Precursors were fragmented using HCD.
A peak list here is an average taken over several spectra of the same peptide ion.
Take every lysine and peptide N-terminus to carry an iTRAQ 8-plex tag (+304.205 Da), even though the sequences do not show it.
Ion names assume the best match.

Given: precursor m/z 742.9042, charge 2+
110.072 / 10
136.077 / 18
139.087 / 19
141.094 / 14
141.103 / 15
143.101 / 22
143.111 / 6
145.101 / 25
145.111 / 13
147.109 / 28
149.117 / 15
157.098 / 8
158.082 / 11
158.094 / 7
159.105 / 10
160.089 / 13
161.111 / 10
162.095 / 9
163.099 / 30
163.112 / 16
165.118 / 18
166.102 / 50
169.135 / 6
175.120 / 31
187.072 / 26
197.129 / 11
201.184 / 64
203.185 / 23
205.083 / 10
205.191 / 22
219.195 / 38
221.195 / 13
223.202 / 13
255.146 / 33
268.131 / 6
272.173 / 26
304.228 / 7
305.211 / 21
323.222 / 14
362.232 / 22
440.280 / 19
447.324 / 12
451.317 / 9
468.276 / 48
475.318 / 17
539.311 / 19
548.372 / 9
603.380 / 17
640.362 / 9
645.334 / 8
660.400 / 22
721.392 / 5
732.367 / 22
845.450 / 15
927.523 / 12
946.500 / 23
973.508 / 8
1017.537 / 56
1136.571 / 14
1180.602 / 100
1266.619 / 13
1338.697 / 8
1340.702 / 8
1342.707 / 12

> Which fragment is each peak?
[(175.120, "y1 +R"), (272.173, "y2 +P"), (645.334, "y6"), (732.367, "y7 +S"), (845.450, "y8 +L"), (946.500, "y9 +T"), (1017.537, "y10 +A"), (468.276, "b1 +Y"), (539.311, "b2 +A"), (640.362, "b3 +T"), (158.094, "y1-NH3"), (255.146, "y2-NH3"), (440.280, "a1"), (136.077, "imm(Y)"), (305.211, "intact tag")]

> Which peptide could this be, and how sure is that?
- YATLSGTNTPR: 99%

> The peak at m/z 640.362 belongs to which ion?
m/z 640.362, ion b3, the first 3 residues (YAT), charge 1+.

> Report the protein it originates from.
Dipeptidyl carboxypeptidase (dcp, P24171), residues 485 to 495.

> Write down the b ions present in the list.
b1, b2 and b3.

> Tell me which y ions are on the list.
y1, y2, y6, y7, y8, y9 and y10.